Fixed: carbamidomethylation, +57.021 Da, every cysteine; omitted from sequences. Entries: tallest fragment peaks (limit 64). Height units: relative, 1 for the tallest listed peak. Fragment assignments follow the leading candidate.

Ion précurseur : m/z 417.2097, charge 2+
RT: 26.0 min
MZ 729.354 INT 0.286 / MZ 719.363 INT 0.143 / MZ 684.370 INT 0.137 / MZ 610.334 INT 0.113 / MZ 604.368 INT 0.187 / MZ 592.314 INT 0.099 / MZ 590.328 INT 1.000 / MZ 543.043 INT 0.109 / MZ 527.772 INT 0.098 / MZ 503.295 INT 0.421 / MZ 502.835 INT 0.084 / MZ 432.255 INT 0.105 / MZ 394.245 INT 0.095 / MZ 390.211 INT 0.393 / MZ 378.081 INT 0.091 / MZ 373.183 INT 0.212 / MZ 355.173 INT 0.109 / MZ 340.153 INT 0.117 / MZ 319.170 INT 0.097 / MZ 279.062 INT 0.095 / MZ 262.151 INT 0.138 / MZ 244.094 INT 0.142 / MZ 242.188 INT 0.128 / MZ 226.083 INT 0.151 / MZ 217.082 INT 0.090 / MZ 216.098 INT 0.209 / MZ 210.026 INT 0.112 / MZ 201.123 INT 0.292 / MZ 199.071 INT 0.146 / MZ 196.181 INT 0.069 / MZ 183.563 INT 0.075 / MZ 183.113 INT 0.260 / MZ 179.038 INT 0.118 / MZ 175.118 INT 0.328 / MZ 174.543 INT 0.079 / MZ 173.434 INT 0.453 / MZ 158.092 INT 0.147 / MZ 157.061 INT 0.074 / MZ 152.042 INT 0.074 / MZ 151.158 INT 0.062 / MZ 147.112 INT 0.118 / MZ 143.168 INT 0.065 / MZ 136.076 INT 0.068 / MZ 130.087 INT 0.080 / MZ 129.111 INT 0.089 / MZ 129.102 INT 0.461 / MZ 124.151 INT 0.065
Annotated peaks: 175.12 = y1 +R, 262.15 = y2 +S, 390.21 = y3 +Q, 503.30 = y4 +I, 590.33 = y5 +S, 719.36 = y6 +E, 244.09 = b2 +NE, 158.09 = y1-NH3, 373.18 = y3-NH3, 226.08 = b2-H2O, 216.10 = a2, 183.11 = SI-H2O internal, 199.07 = ES-H2O internal, 201.12 = SI internal, 217.08 = ES internal
Peptide: NESIQSR, 99%
Calculated mass: 832.4039 Da
Mass error: +1.1 ppm
Explained intensity: 50%
Bonds covered: 6 of 6
Measured neutral mass: 832.405 Da
Order not fixed by the main ion series: none

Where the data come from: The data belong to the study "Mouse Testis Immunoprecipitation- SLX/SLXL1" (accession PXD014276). Origin (species): Mus musculus. Experimental condition: material: testis lysate; treatment: SLX/SLXL1 antibody immunoprecipitation. The peptides come from proteins digested with trypsin. The spectra were recorded with HCD fragmentation.